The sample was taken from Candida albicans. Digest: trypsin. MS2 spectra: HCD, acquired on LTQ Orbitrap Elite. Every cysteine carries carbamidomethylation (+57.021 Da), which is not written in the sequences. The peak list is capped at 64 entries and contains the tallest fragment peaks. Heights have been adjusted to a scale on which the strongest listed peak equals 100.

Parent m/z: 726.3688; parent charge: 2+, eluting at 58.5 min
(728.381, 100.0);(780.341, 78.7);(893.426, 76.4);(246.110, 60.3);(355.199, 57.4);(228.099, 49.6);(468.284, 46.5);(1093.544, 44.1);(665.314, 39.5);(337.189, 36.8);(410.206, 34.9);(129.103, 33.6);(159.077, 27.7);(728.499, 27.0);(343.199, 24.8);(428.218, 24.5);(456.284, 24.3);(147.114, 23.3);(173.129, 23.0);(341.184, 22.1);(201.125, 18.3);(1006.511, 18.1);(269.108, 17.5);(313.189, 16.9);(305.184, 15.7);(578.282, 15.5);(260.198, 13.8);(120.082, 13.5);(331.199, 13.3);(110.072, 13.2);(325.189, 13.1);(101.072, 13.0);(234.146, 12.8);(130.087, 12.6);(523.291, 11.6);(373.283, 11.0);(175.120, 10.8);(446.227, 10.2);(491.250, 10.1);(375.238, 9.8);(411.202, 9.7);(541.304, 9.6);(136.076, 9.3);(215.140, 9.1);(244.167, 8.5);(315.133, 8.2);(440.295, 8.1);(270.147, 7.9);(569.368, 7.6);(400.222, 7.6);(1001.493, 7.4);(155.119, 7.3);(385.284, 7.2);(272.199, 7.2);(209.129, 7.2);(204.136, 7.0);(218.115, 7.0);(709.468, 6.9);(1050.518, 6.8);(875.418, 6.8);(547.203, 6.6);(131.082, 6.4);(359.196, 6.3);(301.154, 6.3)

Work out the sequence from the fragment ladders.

The 2+ precursor at m/z 726.3688 corresponds to a neutral mass of 1450.723 Da.

y ions read from the C-terminal end; the starting point is water plus a proton (19.018):
y1 147.114: +128.096 = K
y2 234.146: +87.032 = S
y3 305.184: +71.038 = A
y 491.250: +186.066 = tentatively W, or A + D, or E + G, order unknown
y 578.282: +87.032 = S
y 665.314: +87.032 = S
y 780.341: +115.027 = a mass that would fit D
y 893.426: +113.085 = L/I
y 1006.511: +113.085 = L/I
y 1093.544: +87.033 = S
Last y ion to whole peptide (MH+): 358.19 = a gap, left open

b series read N-terminus first; origin at a proton (1.007):
b2 159.077: +158.070 = tentatively A + S, or G + T, order unknown
b3 246.110: +87.033 = S
b4 359.196: +113.086 = L/I
b5 446.227: +87.031 = S

Together the steps give (158.070 Da)SLSLL(115.027 Da)SS(186.066 Da)ASK, with each open stretch written as its mass. Read L as L or I.

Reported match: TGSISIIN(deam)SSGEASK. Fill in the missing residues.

158.070: TG, 158.069 by calculation
115.027: N(deam), 115.027 by calculation
186.066: GE, 186.064 by calculation
The peptide's calculated mass is 1450.715 Da.

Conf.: almost certain, 99%
Fragment assignments:
* 129.103 = y1-H2O
* 130.087 = y1-NH3
* 131.082 = a2
* 147.114 = y1
* 159.077 = b2
* 173.129 = int SI-CO
* 201.125 = int SI
* 218.115 = a3
* 228.099 = b3-H2O
* 234.146 = y2
* 246.110 = b3
* 305.184 = y3
* 331.199 = a4
* 341.184 = b4-H2O
* 359.196 = b4
* 428.218 = b5-H2O
* 446.227 = b5
* 491.250 = y5
* 541.304 = b6-H2O
* 578.282 = y6
* 665.314 = y7
* 780.341 = y8
* 875.418 = y9-H2O
* 893.426 = y9
* 1001.493 = b11-NH3
* 1006.511 = y10
* 1093.544 = y11